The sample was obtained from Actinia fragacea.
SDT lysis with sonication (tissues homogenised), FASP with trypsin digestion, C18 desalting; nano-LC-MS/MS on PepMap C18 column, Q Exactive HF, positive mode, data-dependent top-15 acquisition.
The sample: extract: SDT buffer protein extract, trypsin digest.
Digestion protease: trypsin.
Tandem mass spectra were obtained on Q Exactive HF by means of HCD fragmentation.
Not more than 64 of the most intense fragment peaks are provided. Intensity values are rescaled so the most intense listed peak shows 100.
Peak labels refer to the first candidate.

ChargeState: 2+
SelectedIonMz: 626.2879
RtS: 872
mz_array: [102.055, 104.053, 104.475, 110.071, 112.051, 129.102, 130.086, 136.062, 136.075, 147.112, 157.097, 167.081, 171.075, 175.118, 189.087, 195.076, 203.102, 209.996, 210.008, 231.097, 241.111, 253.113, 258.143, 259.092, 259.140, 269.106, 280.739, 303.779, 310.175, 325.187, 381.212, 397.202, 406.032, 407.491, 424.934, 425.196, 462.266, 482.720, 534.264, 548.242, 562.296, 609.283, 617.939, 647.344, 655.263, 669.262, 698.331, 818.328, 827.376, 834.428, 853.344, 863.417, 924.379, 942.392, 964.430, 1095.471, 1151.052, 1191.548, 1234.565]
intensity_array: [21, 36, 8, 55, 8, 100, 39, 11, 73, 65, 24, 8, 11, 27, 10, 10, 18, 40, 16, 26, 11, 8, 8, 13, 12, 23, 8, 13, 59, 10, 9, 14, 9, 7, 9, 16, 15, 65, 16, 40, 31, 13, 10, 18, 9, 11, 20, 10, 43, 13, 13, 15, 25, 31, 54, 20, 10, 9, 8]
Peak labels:
m/z 147.112: y1 +K
m/z 310.175: y2 +Y
m/z 381.212: y3 +A
m/z 698.331: y6 +DTT
m/z 827.376: y7 +E
m/z 964.430: y8 +H
m/z 482.720: y8++
m/z 1095.471: y9 +M
m/z 548.242: y9++
m/z 157.097: b2 +GV
m/z 425.196: b4 +MH
m/z 669.262: b6 +ED
m/z 942.392: b9 +TTA
m/z 130.086: y1-NH3
m/z 853.344: b8-H2O
m/z 924.379: b9-H2O
m/z 129.102: a2
m/z 397.202: a4
m/z 203.102: internal-TT
m/z 241.111: internal-MH-CO
m/z 269.106: internal-MH
m/z 102.055: imm. E
m/z 104.053: imm. M
m/z 110.071: imm. H
m/z 136.075: imm. Y
Top candidate: GVMHEDTTAYK (99%)
Modified residues: none
Formula: C53H82N14O19S
Precursor error: +0.9 ppm
Share of listed intensity explained: 66%
Backbone bonds with an ion: 8 of 10
Protein match: Cholinesterase 1-like (LOC116287580, A0A6P8H151)
Residues: 450-460
Residues whose order the peaks leave open: G1-V2